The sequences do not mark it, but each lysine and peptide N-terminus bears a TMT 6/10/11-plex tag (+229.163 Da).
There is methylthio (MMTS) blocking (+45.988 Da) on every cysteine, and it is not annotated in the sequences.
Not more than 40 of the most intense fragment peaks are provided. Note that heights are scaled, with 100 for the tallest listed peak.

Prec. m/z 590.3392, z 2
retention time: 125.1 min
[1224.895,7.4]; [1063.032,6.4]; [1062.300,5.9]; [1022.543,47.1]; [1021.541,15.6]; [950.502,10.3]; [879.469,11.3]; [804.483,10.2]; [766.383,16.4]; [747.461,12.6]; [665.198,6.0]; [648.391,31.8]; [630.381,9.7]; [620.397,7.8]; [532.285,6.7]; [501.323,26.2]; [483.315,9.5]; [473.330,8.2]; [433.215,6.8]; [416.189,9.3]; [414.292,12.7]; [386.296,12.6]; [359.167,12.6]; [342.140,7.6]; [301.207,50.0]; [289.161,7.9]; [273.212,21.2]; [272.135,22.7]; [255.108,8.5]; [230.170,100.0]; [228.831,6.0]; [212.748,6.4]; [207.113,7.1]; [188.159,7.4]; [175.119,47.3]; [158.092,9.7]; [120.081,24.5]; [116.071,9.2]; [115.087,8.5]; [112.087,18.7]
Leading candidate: AISFVGSNR (secure, 99%)
Mods: only the fixed ones
Theoretical neutral mass: 1178.6611 Da
Backbone bonds with an ion: 8 of 8
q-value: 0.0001
Protein: Methylmalonate-semialdehyde/malonate-semialdehyde dehydrogenase [acylating], mitochondrial (ALDH6A1, A0A5F9CR73)
Residues: 288-296
Species: Oryctolagus cuniculus
Order not fixed by the main ion series: none
Ion assignments:
- y1, 175.12
- y2, 289.16
- y4, 433.22
- y5, 532.29
- y7, 766.38
- y8, 879.47
- b1, 301.21
- b2, 414.29
- b3, 501.32
- b4, 648.39
- b5, 747.46
- b6, 804.48
- y1-NH3, 158.09
- y2-NH3, 272.14
- y3-NH3, 359.17
- y4-NH3, 416.19
- b3-H2O, 483.32
- b4-H2O, 630.38
- a1, 273.21
- a2, 386.30
- a3, 473.33
- a4, 620.40
- imm R-NH3, 112.09
- imm F, 120.08
- whole tag, 230.17

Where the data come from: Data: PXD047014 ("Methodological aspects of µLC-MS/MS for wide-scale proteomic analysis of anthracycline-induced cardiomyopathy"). Source species: Oryctolagus cuniculus. Experimental condition: strain: New Zealand White; material: left ventricular myocardium; tmt channels: daunorubicin-treated and saline control, 3 animals each. The protein sample was treated with trypsin for digestion. These are HCD spectra acquired on Q Exactive.